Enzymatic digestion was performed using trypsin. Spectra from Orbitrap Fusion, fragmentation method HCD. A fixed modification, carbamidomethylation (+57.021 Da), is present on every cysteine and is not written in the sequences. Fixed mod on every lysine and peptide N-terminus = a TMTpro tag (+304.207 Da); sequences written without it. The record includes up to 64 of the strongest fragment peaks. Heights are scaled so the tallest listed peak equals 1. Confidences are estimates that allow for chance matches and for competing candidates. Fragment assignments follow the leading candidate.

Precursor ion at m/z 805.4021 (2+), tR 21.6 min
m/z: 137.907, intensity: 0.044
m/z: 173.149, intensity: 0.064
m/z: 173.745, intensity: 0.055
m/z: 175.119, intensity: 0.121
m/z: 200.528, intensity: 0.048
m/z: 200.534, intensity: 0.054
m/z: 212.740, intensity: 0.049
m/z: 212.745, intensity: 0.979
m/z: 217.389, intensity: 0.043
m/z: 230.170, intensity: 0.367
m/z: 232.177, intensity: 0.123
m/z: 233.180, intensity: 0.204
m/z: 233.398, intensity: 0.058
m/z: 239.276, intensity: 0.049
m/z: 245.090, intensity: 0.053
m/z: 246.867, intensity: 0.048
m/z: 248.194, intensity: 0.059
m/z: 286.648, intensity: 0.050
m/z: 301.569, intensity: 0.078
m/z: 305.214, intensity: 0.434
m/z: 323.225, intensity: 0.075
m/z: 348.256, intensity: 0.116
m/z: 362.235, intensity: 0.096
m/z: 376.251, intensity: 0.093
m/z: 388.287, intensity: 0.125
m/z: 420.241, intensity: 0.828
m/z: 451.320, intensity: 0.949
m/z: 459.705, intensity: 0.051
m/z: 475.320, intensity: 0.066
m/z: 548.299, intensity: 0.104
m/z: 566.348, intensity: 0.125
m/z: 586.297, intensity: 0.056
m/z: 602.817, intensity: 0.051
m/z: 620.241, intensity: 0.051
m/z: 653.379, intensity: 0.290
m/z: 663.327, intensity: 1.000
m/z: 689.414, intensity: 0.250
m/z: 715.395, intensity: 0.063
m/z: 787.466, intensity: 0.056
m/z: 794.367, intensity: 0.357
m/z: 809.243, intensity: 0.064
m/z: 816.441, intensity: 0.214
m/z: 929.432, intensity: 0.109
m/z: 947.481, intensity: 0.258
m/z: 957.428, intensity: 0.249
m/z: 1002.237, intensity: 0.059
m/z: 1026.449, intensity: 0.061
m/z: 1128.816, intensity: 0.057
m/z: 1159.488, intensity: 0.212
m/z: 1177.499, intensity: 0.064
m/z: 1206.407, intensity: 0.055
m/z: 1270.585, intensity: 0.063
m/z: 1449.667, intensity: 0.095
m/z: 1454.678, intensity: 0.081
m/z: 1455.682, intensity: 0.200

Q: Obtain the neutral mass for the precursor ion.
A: Take the m/z, subtract 1.00728, multiply what remains by 2, and you get 1608.790 Da.

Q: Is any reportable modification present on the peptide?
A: No, none.

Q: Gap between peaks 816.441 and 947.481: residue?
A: Spacing 131.040 -> methionine (M), residue mass 131.040.

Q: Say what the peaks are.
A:
- intact tag, 305.214
- b1, 420.241
- y1, 451.320
- b2, 548.299
- y2, 566.348
- y3, 653.379
- b3, 663.327
- b4, 794.367
- y4, 816.441
- a5, 929.432
- y5, 947.481
- b5, 957.428
- b6-18, 1026.449
- b7, 1159.488

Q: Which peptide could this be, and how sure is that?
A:
1. DQDMYSDK - 0.99

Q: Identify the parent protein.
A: Oxysterol-binding protein (Osbpl8, A0A0G2JXN8), residues 344 to 351.

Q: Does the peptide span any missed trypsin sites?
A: Zero.

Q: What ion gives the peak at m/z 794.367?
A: m/z 794.367 corresponds to b4, i.e. the first 4 residues (DQDM), charge 1+.